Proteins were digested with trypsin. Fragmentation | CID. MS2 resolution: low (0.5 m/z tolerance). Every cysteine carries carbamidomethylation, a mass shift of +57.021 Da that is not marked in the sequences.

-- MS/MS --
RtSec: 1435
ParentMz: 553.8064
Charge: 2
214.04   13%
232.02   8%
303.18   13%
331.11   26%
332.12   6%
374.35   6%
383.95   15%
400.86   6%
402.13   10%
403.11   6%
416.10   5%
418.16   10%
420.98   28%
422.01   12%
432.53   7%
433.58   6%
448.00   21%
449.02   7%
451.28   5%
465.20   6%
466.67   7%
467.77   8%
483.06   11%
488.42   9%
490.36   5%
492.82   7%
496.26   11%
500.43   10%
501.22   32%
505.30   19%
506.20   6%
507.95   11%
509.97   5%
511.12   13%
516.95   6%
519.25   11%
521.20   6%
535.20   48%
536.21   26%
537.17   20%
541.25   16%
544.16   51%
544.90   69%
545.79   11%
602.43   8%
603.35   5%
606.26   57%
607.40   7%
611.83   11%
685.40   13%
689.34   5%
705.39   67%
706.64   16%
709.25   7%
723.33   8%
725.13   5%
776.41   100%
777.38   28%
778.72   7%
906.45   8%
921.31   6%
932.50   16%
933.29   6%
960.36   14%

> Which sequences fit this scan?
SSGVAVTSTAVK
ID confidence: 99%
Other contenders: none

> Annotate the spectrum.
776.41 is y8 | 544.90 is prec-H2O^2+ | 705.39 is y7 | 606.26 is y6 | 501.22 is b6 | 777.38 is y8 isotope | 331.11 is b4 | 505.30 is y5 | 932.50 is y10 | 960.36 is b11 | 214.04 is b3-H2O | 303.18 is a4 | 418.16 is y4 | 402.13 is b5 | 232.02 is b3 | 607.40 is y6 isotope | 506.20 is y5 isotope | 689.34 is b8